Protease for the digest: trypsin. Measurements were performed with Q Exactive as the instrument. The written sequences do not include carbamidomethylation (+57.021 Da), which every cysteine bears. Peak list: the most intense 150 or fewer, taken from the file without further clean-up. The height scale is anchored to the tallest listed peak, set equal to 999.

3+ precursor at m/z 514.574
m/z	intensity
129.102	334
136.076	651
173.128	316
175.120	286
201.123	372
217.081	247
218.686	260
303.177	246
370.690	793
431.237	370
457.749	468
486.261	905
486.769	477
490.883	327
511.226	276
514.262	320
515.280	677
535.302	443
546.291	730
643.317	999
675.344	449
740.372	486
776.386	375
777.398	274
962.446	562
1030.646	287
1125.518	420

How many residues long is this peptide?
12 residues in total.

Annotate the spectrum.
175.12 is y1+; 546.29 is y3+; 675.34 is y4+; 776.39 is y5+; 962.45 is y7+; 1125.52 is y8+; 201.12 is b2+; 173.13 is a2+; 136.08 is Imm-Y

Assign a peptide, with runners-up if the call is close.
VTTDYGETEK[+114.0429]ER
P(correct): 99%